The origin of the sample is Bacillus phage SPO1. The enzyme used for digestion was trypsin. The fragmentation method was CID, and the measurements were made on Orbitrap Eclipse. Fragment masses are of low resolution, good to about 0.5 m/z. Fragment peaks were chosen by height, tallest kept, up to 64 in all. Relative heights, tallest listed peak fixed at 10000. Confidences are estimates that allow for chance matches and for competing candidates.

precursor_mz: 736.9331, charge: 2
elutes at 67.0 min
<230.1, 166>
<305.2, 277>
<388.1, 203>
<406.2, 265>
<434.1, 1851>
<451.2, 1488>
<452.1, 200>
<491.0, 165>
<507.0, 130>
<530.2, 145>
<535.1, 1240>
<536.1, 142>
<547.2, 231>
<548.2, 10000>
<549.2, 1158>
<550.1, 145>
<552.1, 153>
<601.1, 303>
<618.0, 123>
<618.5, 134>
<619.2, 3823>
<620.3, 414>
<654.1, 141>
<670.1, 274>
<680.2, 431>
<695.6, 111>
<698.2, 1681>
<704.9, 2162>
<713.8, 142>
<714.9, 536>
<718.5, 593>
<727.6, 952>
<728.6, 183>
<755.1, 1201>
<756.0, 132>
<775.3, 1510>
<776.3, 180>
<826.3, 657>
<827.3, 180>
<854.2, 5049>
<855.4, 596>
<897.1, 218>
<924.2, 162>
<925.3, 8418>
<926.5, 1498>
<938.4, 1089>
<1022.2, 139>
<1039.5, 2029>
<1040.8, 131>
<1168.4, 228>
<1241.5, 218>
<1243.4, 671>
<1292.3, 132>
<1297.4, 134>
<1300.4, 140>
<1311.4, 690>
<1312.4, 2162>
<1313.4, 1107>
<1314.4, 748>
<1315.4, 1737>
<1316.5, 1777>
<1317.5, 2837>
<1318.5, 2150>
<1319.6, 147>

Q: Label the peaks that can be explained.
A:
451.2 y1+
548.2 y2+
619.2 y3+
718.5 y4+
775.3 y5+
388.1 y5++
938.4 y6+
1039.5 y7+
434.1 b1+
535.1 b2+
698.2 b3+
755.1 b4+
854.2 b5+
925.3 b6+
601.1 y3-H2O+
680.2 b3-H2O+
406.2 a1+
670.1 a3+
826.3 a5+
727.6 prec-H2O++
452.1 y1+ 13C
536.1 b2+ 13C
549.2 y2+ 13C
620.3 y3+ 13C
756.0 b4+ 13C
776.3 y5+ 13C
855.4 b5+ 13C

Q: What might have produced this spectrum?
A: [TMTpro]-ETYGVAPK[TMTpro] (near certain, 99%)

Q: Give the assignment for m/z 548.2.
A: m/z 548.2, ion y2+, the last 2 residues (PK), charge 1+.